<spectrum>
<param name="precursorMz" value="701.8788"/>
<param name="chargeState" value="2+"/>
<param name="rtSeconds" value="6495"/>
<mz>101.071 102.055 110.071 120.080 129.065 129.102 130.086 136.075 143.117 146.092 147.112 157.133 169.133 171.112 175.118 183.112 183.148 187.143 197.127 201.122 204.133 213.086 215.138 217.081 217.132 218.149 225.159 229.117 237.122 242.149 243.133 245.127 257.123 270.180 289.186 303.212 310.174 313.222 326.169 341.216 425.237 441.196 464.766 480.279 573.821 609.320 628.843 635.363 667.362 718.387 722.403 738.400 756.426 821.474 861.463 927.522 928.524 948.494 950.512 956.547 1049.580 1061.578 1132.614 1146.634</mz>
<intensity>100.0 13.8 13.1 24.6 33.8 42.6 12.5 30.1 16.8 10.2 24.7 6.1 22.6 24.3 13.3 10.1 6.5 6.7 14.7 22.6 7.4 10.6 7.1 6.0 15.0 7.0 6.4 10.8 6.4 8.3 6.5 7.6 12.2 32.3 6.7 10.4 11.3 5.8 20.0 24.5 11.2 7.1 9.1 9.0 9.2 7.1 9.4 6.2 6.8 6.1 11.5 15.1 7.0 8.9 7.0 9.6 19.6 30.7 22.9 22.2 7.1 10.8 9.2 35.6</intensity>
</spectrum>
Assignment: GAQPVEVLEAVYK 99%
Modifications: none | Intensity explained: 45% | Bonds covered: 10 of 12 | Organism: Sparus aurata | Neutral mass: 1401.743 Da | Specificity: one end was not made by the enzyme | Stretches of unproven order: G1-A2, A10-V11
Fragment annotation:
- 101.071: a2
- 129.102: y1-H2O
- 1146.634: y10
- 129.065: b2
- 136.075: immonium Y
- 147.112: y1
- 950.512: y8
- 326.169: PVE internal
- 102.055: immonium E
- 130.086: y1-NH3
- 257.123: b3
- 722.403: y6
- 310.174: y2
- 425.237: PVEV internal
- 628.843: y11-H2O(2+)
- 573.821: y10(2+)
- 480.279: y4
- 821.474: y7
- 609.320: y5
- 1049.580: y9
- 667.362: PVEVLE internal

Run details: The material is from Sparus aurata. Conditions of this sample: material: skin mucus; treatment: hypoxia. The peptides come from proteins digested with trypsin. Which instrument? Q Exactive.